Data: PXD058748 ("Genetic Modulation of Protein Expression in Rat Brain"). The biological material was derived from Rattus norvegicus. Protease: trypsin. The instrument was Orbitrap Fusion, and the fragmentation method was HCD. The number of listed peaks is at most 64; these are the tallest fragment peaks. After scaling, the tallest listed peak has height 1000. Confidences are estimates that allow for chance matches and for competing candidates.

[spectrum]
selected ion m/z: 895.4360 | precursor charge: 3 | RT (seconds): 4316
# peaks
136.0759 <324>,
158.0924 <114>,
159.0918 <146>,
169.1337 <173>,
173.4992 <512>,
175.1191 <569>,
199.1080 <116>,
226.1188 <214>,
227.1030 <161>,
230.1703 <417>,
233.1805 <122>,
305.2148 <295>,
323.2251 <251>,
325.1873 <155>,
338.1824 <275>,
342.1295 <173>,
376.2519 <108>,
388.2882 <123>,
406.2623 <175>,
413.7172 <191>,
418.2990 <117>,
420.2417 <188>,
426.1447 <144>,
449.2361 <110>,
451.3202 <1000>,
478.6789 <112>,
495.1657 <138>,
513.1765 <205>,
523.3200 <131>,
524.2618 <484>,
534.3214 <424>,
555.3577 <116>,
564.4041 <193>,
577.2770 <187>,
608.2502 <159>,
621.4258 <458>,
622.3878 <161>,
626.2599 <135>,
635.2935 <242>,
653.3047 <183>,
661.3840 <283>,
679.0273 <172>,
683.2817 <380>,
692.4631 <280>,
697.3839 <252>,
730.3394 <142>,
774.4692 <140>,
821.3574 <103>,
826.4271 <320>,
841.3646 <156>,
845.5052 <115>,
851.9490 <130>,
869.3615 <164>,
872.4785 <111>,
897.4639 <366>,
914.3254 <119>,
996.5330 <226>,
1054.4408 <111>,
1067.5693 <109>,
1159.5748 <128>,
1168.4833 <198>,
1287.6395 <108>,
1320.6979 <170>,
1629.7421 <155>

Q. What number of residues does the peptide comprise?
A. The peptide is 22 residues long.

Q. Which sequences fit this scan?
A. [Acetyl]-MDHSLGWQGNPVPEDGTEAGIK[TMTpro] - 99%

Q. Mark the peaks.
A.
- y1, 451.3202
- y2, 564.4041
- y3, 621.4258
- y4, 692.4631
- y10, 1320.6979
- b3, 426.1447
- b4, 513.1765
- b5, 626.2599
- b6, 683.2817
- b7, 869.3615
- b9, 1054.4408
- b10, 1168.4833
- b4-18, 495.1657
- b5-18, 608.2502
- a7, 841.3646
- int. HSL, 338.1824
- int. PED, 342.1295
- immonium W, 159.0918
- whole tag, 305.2148

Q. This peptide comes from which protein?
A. Septin 4 (Septin4, A0A096MJW0), residues 1 to 22.